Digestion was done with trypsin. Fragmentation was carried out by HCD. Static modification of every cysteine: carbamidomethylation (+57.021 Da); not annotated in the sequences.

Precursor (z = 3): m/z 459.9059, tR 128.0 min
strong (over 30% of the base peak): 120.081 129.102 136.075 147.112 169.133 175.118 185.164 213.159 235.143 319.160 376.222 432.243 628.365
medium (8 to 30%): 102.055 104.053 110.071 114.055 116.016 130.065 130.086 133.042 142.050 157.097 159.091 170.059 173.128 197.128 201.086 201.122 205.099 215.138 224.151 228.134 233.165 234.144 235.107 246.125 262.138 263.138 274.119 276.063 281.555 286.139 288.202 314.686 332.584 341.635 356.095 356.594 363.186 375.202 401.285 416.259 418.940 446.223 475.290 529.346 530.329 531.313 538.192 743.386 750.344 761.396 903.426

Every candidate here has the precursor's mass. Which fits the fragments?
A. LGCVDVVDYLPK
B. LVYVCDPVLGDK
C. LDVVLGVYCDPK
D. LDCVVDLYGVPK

B fits best. Matched b and y ions: 2 for A, 13 for B, 1 for C and 1 for D.

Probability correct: 0.99
Fragment matches: y1-H2O at 129.102, y1-NH3 at 130.086, imm. C(cam) at 133.042, imm. Y at 136.075, y1 at 147.112, int. PV-CO at 169.133, a2 at 185.164, int. PV at 197.128, b2 at 213.159, int. VY-CO at 235.143, y2 at 262.138, int. VY at 263.138, int. CD at 276.063, int. LGD at 286.139, y6++ at 314.686, y3 at 319.160, b3 at 376.222, y4 at 432.243, b4 at 475.290, y5 at 531.313, int. YVCD at 538.192, y6 at 628.365, y7 at 743.386, b6 at 750.344, y8 at 903.426